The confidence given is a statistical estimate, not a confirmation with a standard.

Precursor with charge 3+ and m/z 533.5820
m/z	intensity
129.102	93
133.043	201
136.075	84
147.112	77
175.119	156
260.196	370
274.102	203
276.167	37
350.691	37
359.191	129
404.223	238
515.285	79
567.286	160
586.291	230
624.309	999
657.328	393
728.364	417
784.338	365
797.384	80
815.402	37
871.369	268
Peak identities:
y1: 175.119
y2: 276.167
y3: 404.223
y4: 567.286
y5: 624.309
y6: 784.338
y7: 871.369
b6: 586.291
b7: 657.328
b8: 728.364
b9: 815.402
b9-H2O: 797.384
imm. C(cam): 133.043
imm. Y: 136.075
Call: SGGRIDAASC[Carbamidomethyl]GYQTR, 0.99
Modifications: carbamidomethylation on C10
Mass error: -1.6 ppm
Cleavages seen: 9 of 14
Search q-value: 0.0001
From protein: Endonuclease I (endA, Q88HI2)
Protein positions: 61-75
Residues whose order the peaks leave open: S1-D6

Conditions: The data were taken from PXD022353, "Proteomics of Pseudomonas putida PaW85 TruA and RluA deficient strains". The sample comes from Pseudomonas putida KT2440. Recorded for this sample: strain: PaW85 (KT2440 isogenic); material: whole cells; genotype: truA deletion; medium: M9 glucose + casamino acids; time: mid-log phase. The protease here was trypsin. Instrument for these spectra: LTQ Orbitrap XL.